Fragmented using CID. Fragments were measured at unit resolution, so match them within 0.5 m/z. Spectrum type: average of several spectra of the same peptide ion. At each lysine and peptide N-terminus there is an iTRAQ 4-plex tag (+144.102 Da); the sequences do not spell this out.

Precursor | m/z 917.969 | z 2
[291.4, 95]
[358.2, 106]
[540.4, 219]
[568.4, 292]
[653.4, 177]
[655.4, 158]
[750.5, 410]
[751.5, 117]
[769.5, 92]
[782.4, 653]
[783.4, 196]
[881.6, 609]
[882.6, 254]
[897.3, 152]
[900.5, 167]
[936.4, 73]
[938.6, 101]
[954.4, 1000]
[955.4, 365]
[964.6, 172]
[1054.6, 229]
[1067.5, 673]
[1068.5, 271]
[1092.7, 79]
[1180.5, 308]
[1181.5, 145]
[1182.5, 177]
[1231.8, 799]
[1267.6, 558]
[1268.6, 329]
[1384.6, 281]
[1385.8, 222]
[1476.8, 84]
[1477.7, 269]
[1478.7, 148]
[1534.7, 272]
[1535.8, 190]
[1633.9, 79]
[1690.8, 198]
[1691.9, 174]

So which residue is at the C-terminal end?
The residue is arginine (R).

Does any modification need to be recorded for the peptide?
The answer is no.

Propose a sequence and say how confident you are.
1. GVGPISLIGDESDFER - 0.99

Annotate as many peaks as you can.
- 358.2: b3
- 540.4: a5
- 568.4: b5
- 653.4: y5
- 655.4: b6
- 750.5: b7-H2O
- 751.5: b7-H2O+i
- 782.4: y6
- 783.4: y6+i
- 881.6: b8
- 882.6: b8+i
- 897.3: y7
- 936.4: y8-H2O
- 938.6: b9
- 954.4: y8
- 955.4: y8+i
- 1067.5: y9
- 1068.5: y9+i
- 1180.5: y10
- 1181.5: y10+i
- 1182.5: b11
- 1267.6: y11
- 1268.6: y11+i
- 1384.6: b13
- 1385.8: b13+i
- 1477.7: y13
- 1478.7: y13+i
- 1534.7: y14
- 1535.8: y14+i
- 1633.9: y15

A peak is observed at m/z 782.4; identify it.
m/z 782.4 represents y6, namely the last 6 residues (ESDFER), charge 1+.

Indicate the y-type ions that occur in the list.
y5, y6, y7, y8, y9, y10, y11, y13, y14 and y15.